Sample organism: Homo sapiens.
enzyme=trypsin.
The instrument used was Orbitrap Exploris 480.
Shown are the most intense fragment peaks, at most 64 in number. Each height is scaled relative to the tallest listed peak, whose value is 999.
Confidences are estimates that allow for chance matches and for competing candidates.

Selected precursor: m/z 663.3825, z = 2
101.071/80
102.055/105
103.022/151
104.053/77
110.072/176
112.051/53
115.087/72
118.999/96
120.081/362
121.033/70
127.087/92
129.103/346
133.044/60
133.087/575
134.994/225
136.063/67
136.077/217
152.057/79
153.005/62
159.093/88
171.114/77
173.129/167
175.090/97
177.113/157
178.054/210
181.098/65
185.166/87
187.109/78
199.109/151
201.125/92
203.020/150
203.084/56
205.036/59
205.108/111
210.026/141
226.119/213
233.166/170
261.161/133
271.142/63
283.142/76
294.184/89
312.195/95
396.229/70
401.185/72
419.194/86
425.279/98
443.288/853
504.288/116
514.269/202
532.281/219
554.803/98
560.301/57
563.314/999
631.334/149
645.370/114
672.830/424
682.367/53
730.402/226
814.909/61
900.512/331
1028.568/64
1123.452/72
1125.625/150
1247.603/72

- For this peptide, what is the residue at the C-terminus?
  Glutamine, symbol Q.

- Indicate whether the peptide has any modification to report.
  No.

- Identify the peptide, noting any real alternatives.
  #1 SIPQGIVAAWRQ	99%

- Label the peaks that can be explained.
  560.30 y(4), 631.33 y(5), 730.40 y(6), 900.51 y(8), 1028.57 y(9), 1125.63 y(10), 563.31 y(10)++, 201.13 b(2), 554.80 y(10)-NH3++, 173.13 a(2), 283.14 PQG internal, 396.23 IPQG internal, 101.07 Q immonium, 159.09 W immonium

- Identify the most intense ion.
  m/z 563.314: y(10)++, the last 10 residues (PQGIVAAWRQ), charge 2+.

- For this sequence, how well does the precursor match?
  The mass error is +19.1 ppm, as the calculated m/z is 663.3699.

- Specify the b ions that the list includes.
  b2.

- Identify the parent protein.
  Mesothelin (MSLN, Q13421), residues 262 to 273.